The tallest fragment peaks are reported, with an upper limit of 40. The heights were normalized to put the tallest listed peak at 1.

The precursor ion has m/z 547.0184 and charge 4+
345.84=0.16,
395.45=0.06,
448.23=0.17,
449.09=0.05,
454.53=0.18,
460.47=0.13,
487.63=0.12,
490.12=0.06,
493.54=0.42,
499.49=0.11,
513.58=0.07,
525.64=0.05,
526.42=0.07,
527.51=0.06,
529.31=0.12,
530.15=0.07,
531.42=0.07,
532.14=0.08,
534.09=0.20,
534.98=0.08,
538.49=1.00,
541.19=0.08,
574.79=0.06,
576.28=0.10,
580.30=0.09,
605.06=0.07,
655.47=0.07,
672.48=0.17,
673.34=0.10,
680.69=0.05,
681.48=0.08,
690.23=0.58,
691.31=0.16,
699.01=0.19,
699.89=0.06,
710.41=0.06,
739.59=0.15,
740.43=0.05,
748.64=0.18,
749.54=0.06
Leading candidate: QHTGKPESTLETSVNQDTGR (strong, 90%)
Modifications: none
Precursor mass error: +1.7 ppm
Backbone bonds with an ion: 6 of 19
Observed mass: 2184.044 Da
Order not shown by the fragments: Q1-E11, D17-R20
Ions assigned: 345.84 -> y6^2 | 448.23 -> y4 | 449.09 -> y4 13C | 499.49 -> b14^3 | 576.28 -> y5 | 580.30 -> b16^3 | 605.06 -> b11^2 | 655.47 -> b12^2 | 690.23 -> y6 | 691.31 -> y6 13C | 699.01 -> b13^2 | 739.59 -> b14-18^2 | 748.64 -> b14^2

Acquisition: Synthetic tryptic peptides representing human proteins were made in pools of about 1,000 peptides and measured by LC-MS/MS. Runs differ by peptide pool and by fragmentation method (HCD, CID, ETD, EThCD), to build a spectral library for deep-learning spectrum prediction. Acquisition: CID on Orbitrap Fusion ETD. Fragment masses are of low resolution, good to about 0.5 m/z. The peptides are synthetic standards.